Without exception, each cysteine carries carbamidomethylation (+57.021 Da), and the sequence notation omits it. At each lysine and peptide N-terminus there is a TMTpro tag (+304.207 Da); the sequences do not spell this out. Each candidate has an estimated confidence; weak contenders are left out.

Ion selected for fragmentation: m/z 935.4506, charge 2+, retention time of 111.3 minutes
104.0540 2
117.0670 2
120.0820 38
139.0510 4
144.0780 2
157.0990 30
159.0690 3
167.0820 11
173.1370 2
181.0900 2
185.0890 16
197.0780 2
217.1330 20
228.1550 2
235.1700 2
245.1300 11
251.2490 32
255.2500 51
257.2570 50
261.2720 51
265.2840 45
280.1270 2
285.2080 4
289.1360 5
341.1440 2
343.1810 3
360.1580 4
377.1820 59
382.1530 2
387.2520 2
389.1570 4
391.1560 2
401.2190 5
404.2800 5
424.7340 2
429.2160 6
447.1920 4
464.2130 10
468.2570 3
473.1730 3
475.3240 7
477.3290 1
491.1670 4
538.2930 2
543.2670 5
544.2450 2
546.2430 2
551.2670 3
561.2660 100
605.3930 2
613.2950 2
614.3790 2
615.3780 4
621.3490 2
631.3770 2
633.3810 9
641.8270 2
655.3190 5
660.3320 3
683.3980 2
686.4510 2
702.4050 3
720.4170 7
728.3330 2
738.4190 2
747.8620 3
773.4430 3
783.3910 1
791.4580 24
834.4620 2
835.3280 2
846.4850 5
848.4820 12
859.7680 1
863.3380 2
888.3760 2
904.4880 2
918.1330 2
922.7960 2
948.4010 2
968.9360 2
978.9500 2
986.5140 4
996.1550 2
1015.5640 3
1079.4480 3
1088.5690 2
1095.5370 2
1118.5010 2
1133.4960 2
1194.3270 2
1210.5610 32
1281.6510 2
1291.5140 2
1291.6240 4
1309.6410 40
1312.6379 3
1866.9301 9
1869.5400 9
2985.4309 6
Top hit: VASASAGSCDVPSPFN
Probability: 99%
PTMs: only the fixed ones
Molecular formula: C73[13C]7H125N19[15N]2O28S
Monoisotopic mass: 1868.8899 Da
Precursor error: -1.7 ppm
Cleavages seen: 12 of 15
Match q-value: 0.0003
Observed mass: 1868.887 Da
Termini: one end was not made by the enzyme
Order not fixed by the main ion series: S3-A4, S8-C9, F15-N16
Peak labels: y2 +FN 280.1270, y3 +P 377.1820, y4 +S 464.2130, y5 +P 561.2660, y6 +V 660.3320, y10 1079.4480, b1 +V 404.2800, b2 +A 475.3240, b4 +SA 633.3810, b5 +S 720.4170, b6 +A 791.4580, b7 +G 848.4820, b9 +SC 1095.5370, b10 +D 1210.5610, b11 +V 1309.6410, y3-17 360.1580, y4-17 447.1920, y5-18 543.2670, y5-17 544.2450, y13-17 1291.5140, b4-18 615.3780, b5-18 702.4050, b6-18 773.4430, b11-18 1291.6240, a4 605.3930, int PF-28 217.1330, int PF 245.1300, imm F 120.0820

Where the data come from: Organism(s): Cricetulus griseus. Experimental condition: run type: fraction series; strain: CHO-K1 GS; material: cells; extract: tryptic peptides, high pH reversed-phase fraction; fraction: fraction 3. Protease used: trypsin. Instrument of acquisition: timsTOF Pro.